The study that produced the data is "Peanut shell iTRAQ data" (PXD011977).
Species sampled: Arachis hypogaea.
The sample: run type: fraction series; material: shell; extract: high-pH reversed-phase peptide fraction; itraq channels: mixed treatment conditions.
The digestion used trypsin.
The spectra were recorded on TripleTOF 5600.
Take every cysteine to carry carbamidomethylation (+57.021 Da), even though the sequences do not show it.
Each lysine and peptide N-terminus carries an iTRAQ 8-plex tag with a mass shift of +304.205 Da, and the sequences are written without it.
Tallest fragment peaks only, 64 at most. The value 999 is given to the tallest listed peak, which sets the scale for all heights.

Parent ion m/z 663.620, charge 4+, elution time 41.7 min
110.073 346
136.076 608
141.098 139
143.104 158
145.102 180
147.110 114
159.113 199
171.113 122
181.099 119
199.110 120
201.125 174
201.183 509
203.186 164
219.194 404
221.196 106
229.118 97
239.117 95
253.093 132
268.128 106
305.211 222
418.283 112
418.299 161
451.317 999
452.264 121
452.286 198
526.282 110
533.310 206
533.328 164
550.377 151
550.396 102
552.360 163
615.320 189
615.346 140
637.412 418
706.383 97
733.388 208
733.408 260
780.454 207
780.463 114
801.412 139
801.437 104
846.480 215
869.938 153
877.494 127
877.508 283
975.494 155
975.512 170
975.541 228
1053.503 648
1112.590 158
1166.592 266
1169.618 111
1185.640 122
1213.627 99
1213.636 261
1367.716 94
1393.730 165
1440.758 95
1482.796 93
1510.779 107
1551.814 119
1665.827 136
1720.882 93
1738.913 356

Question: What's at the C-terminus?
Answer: Lysine (K).

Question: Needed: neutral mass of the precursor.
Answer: Using (m/z − 1.00728) × 4, the mass is 2650.451 Da.

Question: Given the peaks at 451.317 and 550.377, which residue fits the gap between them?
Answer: Delta = 99.060; match: valine (V) (residue mass 99.068).

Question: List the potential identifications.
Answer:
* IDEAIEHTPTVIDLYSVK: confident, 99%

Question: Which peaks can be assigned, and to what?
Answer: 110.073 H immonium, 136.076 Y immonium, 305.211 tag ion, 418.299 b1, 451.317 y1, 533.328 b2, 550.377 y2, 637.412 y3, 706.383 b10++, 733.408 b4, 846.480 b5, 975.541 b6, 1112.590 b7, 1185.640 a8, 1213.636 b8, 1393.730 b10-H2O, 1510.779 b11, 1720.882 b13-H2O, 1738.913 b13

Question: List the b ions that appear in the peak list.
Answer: b1, b2, b4, b5, b6, b7, b8, b10, b11 and b13.

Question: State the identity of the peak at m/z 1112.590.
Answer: The ion observed at m/z 1112.590 is b7. It represents the first 7 residues (IDEAIEH), charge 1+.